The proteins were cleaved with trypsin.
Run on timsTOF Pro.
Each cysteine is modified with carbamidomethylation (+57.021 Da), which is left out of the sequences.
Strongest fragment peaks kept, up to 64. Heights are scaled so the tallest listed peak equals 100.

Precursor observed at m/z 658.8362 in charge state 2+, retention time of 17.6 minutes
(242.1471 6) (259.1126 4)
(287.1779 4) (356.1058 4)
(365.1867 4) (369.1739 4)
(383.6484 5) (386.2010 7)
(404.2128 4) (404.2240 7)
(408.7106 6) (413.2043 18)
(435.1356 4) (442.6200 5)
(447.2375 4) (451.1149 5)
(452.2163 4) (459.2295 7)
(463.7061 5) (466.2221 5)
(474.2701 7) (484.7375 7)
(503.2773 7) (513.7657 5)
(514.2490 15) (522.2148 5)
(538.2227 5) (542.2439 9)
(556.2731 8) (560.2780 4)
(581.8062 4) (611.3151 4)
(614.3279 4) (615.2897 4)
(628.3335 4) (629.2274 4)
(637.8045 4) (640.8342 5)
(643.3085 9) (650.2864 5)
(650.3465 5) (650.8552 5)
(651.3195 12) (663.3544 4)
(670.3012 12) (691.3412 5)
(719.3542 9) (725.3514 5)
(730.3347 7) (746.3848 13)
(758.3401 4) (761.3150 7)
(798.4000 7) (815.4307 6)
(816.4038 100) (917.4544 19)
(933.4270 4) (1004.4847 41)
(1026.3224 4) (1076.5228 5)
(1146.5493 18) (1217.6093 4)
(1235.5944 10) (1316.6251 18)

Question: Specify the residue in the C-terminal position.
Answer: Lysine (K).

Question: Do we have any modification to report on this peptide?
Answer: No modification to report.

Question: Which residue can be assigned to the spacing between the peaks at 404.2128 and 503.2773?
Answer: Taking the difference yields 99.0645, in agreement with valine (V), residue mass 99.0684.

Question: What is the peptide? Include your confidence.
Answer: VAAASTPTDVEQK
Certainty: 0.99

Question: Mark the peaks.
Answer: 816.4038 y7+, 1004.4847 y9+, 917.4544 y8+, 1146.5493 y11+, 413.2043 PTDV internal, 670.3012 PTDVEQ internal, 542.2439 PTDVE internal, 719.3542 y6+, 503.2773 y4+, 798.4000 y7-H2O+, 386.2010 y3-H2O+, 459.2295 y8++, 242.1471 b3+, 408.7106 y7++, 404.2128 y3+, 1217.6093 y12+